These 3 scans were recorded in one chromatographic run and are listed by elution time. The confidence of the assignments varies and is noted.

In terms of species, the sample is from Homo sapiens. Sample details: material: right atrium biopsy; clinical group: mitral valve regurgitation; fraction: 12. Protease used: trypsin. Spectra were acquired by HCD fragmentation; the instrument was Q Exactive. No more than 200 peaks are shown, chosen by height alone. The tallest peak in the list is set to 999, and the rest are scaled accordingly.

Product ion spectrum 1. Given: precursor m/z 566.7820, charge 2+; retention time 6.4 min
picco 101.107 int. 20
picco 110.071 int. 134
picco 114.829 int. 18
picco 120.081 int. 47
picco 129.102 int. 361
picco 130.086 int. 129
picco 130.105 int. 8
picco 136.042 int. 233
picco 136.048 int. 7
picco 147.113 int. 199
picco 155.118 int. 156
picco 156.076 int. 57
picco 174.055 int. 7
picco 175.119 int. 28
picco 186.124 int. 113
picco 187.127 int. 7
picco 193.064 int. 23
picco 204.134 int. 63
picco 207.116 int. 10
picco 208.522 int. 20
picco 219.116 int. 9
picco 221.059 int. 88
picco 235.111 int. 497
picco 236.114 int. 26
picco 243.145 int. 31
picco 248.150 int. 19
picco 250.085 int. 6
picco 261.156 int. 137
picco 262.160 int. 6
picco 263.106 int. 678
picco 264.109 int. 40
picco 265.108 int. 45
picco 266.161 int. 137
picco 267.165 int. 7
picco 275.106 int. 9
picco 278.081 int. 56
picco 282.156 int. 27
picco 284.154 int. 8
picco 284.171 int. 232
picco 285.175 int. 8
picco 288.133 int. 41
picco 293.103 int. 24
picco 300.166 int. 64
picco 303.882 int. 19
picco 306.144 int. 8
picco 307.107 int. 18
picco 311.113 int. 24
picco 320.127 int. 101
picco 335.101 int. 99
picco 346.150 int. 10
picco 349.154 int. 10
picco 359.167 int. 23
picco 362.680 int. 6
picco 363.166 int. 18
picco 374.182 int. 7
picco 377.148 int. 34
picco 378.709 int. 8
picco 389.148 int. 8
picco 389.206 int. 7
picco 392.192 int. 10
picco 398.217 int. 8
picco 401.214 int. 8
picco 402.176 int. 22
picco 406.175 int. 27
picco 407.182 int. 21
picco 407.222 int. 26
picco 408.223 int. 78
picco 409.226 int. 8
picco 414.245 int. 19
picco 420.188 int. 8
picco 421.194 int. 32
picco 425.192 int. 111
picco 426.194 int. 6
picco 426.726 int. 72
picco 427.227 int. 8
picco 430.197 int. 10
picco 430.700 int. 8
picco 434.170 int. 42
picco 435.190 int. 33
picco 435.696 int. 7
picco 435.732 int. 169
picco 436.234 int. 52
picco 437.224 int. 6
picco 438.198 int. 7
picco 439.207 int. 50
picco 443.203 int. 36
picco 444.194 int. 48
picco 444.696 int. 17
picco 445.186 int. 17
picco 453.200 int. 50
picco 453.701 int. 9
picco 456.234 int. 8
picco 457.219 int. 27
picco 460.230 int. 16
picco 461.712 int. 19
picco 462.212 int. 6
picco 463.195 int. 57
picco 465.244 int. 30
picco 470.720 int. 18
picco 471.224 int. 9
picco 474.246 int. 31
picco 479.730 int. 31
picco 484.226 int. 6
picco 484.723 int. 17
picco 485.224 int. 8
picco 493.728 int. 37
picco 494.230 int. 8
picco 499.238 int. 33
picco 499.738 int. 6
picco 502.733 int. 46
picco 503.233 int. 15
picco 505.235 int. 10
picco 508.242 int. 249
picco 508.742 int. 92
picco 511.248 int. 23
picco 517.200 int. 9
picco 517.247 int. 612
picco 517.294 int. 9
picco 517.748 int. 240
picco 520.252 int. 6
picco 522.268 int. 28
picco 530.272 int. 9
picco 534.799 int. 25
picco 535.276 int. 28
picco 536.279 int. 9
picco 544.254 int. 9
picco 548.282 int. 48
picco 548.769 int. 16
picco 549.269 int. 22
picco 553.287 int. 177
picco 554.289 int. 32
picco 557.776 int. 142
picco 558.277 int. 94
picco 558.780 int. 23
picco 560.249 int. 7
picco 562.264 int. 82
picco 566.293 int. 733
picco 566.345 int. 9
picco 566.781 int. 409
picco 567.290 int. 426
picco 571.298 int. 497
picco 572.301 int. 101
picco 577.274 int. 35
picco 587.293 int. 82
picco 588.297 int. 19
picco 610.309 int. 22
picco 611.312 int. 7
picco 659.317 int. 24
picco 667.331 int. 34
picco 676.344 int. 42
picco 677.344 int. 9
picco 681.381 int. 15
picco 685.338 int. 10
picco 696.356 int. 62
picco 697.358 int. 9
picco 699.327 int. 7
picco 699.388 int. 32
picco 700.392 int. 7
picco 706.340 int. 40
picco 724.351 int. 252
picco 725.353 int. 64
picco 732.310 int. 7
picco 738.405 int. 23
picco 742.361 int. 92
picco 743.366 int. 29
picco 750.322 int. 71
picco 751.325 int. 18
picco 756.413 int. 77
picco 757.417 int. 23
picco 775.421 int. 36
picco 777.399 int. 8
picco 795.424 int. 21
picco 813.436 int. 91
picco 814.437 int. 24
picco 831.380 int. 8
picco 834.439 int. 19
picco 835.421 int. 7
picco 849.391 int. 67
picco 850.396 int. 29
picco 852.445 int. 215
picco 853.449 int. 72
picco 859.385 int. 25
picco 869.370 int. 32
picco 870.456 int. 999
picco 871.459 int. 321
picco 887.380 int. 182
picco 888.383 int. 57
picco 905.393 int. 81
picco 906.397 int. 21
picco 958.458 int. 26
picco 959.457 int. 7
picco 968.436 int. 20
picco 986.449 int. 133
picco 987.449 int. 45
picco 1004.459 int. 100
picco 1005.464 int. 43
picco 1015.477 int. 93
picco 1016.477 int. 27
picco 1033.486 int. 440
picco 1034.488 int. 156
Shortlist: no confident match
Measured neutral mass: 1131.549 Da

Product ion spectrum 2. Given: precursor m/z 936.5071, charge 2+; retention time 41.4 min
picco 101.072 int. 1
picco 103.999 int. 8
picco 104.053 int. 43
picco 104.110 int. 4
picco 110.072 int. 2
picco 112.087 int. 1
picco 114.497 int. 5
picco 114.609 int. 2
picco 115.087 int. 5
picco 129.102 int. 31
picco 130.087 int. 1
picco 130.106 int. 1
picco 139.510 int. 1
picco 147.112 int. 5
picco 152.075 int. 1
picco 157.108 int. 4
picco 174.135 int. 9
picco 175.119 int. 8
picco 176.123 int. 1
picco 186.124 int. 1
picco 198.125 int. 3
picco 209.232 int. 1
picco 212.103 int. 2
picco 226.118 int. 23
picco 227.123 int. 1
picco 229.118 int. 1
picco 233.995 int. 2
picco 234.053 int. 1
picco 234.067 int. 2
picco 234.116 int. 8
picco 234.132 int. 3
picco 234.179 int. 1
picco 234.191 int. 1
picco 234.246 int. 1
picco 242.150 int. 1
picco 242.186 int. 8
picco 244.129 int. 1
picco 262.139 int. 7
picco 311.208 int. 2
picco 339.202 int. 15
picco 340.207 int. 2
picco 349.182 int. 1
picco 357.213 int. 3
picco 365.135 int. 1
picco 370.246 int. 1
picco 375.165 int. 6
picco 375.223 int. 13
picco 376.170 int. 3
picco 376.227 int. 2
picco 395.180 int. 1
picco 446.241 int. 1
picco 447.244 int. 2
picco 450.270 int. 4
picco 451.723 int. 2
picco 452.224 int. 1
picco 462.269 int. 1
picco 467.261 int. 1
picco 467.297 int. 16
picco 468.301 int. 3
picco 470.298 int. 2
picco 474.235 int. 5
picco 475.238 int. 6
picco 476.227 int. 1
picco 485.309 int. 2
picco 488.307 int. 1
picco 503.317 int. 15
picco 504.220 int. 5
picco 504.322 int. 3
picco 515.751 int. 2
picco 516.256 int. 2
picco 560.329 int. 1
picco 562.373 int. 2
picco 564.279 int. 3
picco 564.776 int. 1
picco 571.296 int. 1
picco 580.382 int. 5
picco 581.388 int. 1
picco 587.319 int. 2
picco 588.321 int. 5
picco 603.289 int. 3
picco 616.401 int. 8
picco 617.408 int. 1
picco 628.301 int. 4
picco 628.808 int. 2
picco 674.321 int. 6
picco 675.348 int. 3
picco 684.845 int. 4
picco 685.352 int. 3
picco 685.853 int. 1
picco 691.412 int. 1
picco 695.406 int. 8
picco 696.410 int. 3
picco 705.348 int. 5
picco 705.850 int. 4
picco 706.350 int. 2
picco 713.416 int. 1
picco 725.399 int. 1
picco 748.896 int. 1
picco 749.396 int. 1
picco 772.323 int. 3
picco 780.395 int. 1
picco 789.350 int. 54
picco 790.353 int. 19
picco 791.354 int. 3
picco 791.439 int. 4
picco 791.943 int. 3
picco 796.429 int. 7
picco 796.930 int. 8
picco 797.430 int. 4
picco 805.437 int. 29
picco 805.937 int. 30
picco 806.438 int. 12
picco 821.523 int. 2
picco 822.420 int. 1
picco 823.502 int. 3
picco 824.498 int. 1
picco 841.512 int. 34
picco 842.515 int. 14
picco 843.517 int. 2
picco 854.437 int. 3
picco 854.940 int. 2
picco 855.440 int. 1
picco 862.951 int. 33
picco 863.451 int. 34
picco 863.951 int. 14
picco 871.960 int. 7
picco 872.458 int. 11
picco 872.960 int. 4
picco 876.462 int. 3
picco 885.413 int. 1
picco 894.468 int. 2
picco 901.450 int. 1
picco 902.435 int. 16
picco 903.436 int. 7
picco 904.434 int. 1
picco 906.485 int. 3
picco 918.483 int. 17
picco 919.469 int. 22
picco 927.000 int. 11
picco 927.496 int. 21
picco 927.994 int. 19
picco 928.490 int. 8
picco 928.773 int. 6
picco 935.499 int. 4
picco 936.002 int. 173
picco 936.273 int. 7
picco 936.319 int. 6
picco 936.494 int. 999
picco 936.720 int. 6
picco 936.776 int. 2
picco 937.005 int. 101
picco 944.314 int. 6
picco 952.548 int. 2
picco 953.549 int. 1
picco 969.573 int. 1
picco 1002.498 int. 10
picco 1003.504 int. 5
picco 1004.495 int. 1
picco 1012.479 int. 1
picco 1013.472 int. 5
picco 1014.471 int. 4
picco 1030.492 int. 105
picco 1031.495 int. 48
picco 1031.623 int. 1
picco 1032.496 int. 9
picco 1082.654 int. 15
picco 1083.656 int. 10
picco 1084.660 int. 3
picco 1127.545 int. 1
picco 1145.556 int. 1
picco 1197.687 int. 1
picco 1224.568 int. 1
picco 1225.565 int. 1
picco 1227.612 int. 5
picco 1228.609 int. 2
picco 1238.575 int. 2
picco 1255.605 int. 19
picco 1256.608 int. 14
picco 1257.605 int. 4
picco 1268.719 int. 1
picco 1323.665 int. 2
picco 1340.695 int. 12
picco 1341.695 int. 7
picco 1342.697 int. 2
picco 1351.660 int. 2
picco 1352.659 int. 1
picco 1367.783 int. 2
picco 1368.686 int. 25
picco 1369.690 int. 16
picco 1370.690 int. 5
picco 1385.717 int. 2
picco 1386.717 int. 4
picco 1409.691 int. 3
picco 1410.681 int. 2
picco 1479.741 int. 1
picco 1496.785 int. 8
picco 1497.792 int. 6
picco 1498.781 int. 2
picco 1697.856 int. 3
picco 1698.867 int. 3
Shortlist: unassigned
Measured neutral mass: 1871.000 Da

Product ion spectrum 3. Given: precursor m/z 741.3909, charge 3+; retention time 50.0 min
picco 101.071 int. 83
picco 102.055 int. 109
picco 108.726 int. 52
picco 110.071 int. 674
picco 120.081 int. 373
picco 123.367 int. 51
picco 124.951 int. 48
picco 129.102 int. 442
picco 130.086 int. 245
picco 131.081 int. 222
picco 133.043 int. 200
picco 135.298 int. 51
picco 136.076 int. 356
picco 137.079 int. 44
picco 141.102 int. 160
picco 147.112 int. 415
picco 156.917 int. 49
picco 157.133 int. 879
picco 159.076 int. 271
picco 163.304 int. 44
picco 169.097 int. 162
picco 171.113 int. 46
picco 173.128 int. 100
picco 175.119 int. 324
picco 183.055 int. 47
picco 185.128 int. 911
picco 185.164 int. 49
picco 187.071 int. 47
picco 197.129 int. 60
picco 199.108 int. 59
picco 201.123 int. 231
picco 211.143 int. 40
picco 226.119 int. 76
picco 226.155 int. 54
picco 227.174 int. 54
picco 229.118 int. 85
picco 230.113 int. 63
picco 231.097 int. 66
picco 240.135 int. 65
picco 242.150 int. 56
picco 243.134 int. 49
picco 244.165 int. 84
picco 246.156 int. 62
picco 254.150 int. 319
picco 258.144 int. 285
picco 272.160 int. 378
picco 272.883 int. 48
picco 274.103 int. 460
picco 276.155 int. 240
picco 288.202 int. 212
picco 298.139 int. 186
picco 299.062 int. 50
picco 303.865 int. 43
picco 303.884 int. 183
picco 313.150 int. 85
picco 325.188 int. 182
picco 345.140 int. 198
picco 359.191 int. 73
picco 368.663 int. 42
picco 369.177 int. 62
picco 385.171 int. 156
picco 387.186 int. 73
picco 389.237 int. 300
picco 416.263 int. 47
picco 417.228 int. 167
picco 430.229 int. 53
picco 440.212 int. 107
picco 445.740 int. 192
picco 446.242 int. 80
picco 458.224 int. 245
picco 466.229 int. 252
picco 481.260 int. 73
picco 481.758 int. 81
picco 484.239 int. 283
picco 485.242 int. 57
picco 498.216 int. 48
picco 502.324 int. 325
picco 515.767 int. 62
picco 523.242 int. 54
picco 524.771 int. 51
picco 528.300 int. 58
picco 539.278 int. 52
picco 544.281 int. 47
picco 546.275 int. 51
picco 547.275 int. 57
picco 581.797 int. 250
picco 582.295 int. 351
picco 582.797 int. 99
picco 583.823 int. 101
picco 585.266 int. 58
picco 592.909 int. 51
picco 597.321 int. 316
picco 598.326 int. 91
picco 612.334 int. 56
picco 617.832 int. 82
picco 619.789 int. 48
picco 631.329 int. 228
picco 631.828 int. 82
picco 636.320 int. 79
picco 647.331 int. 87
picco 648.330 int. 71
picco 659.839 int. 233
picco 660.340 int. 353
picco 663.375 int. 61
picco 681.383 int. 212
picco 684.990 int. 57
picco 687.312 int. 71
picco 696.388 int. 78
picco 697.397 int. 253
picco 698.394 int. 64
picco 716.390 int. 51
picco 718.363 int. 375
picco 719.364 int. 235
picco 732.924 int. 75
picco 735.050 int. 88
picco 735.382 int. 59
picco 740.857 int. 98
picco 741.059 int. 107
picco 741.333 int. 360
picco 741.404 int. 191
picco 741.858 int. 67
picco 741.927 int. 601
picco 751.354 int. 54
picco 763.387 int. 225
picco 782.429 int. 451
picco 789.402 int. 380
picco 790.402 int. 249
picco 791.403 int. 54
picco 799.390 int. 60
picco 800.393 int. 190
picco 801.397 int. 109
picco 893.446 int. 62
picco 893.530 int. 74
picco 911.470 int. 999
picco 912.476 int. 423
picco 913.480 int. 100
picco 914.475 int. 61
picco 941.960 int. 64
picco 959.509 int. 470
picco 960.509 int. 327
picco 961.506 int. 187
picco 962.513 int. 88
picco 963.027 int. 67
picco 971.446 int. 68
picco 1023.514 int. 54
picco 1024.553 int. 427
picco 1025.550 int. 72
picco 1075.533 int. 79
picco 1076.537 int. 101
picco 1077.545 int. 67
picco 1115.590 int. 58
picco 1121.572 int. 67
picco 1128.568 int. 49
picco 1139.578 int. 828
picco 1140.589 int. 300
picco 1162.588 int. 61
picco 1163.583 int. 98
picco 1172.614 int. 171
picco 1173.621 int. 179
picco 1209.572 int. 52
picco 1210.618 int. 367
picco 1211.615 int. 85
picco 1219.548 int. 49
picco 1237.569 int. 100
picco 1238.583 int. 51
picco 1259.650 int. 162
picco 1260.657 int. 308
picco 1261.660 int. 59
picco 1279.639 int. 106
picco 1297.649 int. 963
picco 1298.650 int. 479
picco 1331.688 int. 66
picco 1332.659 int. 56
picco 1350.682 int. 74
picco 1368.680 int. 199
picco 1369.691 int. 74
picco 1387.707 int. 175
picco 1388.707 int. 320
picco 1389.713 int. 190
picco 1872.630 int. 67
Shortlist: none found
Measured neutral mass: 2221.151 Da